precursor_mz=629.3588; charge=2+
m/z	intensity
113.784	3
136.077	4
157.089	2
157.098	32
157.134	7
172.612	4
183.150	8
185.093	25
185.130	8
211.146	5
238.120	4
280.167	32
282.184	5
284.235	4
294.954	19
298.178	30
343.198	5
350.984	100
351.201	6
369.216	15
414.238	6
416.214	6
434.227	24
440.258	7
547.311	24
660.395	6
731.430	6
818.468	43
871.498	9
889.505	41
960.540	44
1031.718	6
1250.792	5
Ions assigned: 960.540 is y10, 818.468 is y8, 889.505 is y9, 280.167 is b3-18, 157.098 is a2, 298.178 is b3, 185.093 is b2, 434.227 is y4, 547.311 is y5, 369.216 is b4, 871.498 is y9-18, 183.150 is int. PL-28, 185.130 is int. LA, 440.258 is b5, 157.134 is int. LA-28, 731.430 is y7, 351.201 is b4-18, 660.395 is y6, 416.214 is y4-18, 211.146 is int. PL, 282.184 is int. PLA, 343.198 is int. LAAS
Ranked matches:
1. SPLAASAILGTEK [near certain]
Calculated mass: 1256.6976 Da; Precursor mass error: +4.3 ppm; Taxon: Homo sapiens; Residues whose order the peaks leave open: S1-P2, G10-K13

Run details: The origin of the sample is Homo sapiens. Fragmentation | HCD.